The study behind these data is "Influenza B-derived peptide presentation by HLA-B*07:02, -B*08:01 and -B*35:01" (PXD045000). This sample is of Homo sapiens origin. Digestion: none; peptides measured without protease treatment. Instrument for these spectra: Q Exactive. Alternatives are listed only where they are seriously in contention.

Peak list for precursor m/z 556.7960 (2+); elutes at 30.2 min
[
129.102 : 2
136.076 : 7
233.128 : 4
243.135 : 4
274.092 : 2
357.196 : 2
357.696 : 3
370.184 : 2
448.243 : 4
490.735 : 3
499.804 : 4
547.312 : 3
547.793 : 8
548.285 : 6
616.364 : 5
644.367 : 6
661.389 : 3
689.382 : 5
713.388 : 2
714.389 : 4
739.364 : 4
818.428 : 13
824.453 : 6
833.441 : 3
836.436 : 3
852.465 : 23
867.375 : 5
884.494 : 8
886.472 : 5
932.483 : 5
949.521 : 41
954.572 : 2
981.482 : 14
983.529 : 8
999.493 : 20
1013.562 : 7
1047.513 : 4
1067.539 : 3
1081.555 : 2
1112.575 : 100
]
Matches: {"YPGQRHLEL": 0.99}
Chemical formula: C50H77N15O14
Intensity explained: 63%
From protein: Lysosomal alpha-mannosidase (MAN2B1, O00754)
Location: 704-712
Protein's organism: Homo sapiens
Neutral mass: 1111.577 Da
Peak annotations: precursor = 1112.58, y8 = 949.52, y7 = 852.47, b8 = 981.48, precursor-H2O 2+ = 547.79, Y immonium = 136.08, precursor-NH3 2+ = 548.29, y8-NH3 = 932.48, int PGQRHL = 689.38, b6 = 739.36, y2-H2O = 243.14, a2 = 233.13, b6 2+ = 370.18